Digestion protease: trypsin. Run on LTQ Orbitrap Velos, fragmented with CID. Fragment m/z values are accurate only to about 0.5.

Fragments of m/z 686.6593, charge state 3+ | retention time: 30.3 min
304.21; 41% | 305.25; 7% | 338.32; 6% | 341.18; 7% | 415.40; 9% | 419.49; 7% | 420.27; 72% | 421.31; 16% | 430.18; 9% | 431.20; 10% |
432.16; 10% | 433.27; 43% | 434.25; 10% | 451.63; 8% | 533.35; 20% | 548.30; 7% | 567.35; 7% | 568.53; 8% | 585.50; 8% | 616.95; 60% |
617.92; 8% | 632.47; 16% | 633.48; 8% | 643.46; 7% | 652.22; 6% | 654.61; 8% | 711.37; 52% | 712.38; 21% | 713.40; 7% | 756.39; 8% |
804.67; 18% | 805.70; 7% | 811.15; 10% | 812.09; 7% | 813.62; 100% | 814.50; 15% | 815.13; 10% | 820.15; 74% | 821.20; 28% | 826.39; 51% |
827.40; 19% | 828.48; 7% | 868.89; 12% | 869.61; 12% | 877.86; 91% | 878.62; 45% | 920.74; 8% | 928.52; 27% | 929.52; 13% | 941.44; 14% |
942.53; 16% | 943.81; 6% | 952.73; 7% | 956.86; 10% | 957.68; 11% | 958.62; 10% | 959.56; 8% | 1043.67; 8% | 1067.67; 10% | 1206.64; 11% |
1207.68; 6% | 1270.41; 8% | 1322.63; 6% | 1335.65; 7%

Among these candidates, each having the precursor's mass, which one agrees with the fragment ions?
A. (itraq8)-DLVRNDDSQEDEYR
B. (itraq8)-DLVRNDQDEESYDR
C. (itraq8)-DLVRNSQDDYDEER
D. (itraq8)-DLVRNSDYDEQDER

The answer is (itraq8)-DLVRNSQDDYDEER, option C. Series b and y, matched ions: 10 for A, 8 for B, 17 for C and 13 for D.

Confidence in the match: almost certain
Ion assignments:
ion	m/z
y2	304.21
y3	433.27
y4	548.30
y5	711.37
y6	826.39
y7	941.44
y10	1270.41
y13++	820.15
b1	420.27
b2	533.35
b3	632.47
b8++	616.95
b11++	813.62
b12++	877.86
b13++	942.53
y13-H2O++	811.15
b11-H2O++	804.67
b1 isotope	421.31
y3 isotope	434.25
b3 isotope	633.48
y5 isotope	712.38
y6 isotope	827.40